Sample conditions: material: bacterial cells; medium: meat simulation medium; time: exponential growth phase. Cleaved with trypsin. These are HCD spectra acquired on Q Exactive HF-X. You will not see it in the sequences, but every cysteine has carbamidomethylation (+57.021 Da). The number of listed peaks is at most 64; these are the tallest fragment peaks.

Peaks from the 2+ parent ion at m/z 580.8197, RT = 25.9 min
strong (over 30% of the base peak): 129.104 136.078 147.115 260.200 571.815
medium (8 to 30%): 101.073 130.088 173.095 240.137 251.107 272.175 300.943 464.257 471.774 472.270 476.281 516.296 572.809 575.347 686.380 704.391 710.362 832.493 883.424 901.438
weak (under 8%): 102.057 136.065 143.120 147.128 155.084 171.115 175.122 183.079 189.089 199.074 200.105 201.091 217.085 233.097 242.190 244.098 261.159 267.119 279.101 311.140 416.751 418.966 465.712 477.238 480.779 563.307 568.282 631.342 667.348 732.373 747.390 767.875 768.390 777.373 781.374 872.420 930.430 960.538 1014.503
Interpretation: EAQKEVSELK
Probability correct: 99%
Theoretical neutral mass: 1159.6085 Da
Intensity explained: 65%
Bond coverage: 8 of 9
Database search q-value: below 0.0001
Source protein: PTS N-acetylglucosamine transporter subunit IIABC (CKN69_05690, A0A5E9H5C4)
Neutral mass: 1159.625 Da
Residues the ladder does not order: S7-E8
Ions assigned: imm(Q) = 101.073, a1 = 102.057, y1-H2O = 129.104, y1-NH3 = 130.088, y1 = 147.115, a2 = 173.095, b2-H2O = 183.079, internal SE-CO = 189.089, internal SE-H2O = 199.074, internal AQ = 200.105, b2 = 201.091, internal SE = 217.085, y2-H2O = 242.190, y2 = 260.200, b3-H2O = 311.140, y7++ = 416.751, y8-H2O++ = 471.774, y8-NH3++ = 472.270, y4 = 476.281, y8++ = 480.779, y9++ = 516.296, b5-H2O = 568.282, precursor-H2O++ = 571.815, y5 = 575.347, b6-H2O = 667.348, y6-H2O = 686.380, y6 = 704.391, y7 = 832.493, b8-H2O = 883.424, b8 = 901.438